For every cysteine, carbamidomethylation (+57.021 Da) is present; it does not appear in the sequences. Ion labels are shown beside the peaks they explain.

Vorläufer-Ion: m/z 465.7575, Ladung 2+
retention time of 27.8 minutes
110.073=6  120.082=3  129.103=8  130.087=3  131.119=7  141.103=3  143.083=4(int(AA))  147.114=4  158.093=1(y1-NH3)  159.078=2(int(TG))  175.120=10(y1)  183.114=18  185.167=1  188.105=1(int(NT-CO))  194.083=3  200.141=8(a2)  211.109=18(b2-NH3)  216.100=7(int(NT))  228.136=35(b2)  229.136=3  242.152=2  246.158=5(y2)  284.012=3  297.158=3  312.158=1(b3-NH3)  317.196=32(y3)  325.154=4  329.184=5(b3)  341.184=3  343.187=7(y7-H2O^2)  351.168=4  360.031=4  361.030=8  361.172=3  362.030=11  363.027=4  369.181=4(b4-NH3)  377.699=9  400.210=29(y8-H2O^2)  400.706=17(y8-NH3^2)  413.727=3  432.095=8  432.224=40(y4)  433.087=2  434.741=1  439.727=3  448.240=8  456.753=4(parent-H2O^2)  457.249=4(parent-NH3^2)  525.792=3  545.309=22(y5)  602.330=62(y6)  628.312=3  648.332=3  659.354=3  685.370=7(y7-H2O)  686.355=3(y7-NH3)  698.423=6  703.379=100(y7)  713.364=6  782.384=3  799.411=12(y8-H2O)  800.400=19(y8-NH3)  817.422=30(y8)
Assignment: LNTGLDAAR
Posterior probability: 99%
Alternatives: none found
Elemental formula: C38H67N13O14
Mass error: +7.9 ppm
Intensity explained: 74%
Backbone bonds with an ion: 8 of 8
Protein: Zinc finger and BTB domain-containing protein 39 (ZBTB39, O15060)
Observed mass: 929.500 Da
Order taken from the database: none

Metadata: The sample was prepared from Homo sapiens. These are HCD spectra.